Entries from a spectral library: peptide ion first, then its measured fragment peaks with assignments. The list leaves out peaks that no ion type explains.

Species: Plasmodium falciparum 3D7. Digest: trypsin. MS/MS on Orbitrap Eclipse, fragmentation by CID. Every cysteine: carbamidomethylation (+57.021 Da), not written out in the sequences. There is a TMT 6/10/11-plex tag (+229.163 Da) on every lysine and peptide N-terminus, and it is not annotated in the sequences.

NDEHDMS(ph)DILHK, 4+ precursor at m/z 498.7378
* 230.17/7 tag ion
* 249.10/7 internal EH-H2O
* 257.17/43 y2++
* 267.11/3 internal EH
* 313.71/8 y3++
* 363.17/11 b4++
* 364.23/2 internal ILH
* 370.26/49 y4++
* 376.28/31 y1
* 420.69/16 b5++
* 427.77/4 y5++
* 459.24/100 b2
* 462.28/8 y6-H3PO4++
* 486.21/2 b6++
* 511.90/12 y10+++
* 513.34/31 y2
* 520.72/5 b7-H3PO4++
* 527.80/20 y7-H3PO4++
* 539.56/2 b11+++
* 578.23/53 b8-H3PO4++
* 585.31/44 y8-H3PO4++
* 588.28/18 b3
* 626.42/2 y3
* 627.22/18 b8++
* 634.30/8 y8++
* 634.78/26 b9-H3PO4++
* 653.84/2 y9-H3PO4++
* 683.76/9 b9++
* 691.32/14 b10-H3PO4++
* 725.34/2 b4
* 740.31/3 b10++
P(correct): 0.99

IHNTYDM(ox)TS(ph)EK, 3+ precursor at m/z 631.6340
* 230.17/8 tag ion
* 339.20/9 b4-H2O++
* 348.21/20 b4++
* 376.28/57 y1
* 420.73/10 b5-H2O++
* 429.74/11 b5++
* 451.70/8 y5-H2O++
* 480.31/21 b2
* 487.25/74 b6++
* 505.32/35 y2
* 518.22/9 y6++
* 560.77/96 b7++
* 561.27/100 b7++ 13C
* 574.34/44 y3-H3PO4
* 610.30/27 p-CH4SO+++
* 610.64/50 p-CH4SO+++ 13C
* 611.29/31 b8++
* 645.80/13 b9-H3PO4++
* 672.32/22 y3
* 675.39/20 y4-H3PO4
* 695.40/19 b4
* 710.32/23 b10-H3PO4++
* 710.83/39 b10-H3PO4++ 13C
* 773.37/16 y4
* 858.47/32 b5
* 920.40/13 y5
* 973.49/33 b6
* 1035.43/13 y6
* 1120.53/13 b7
P(correct): 0.99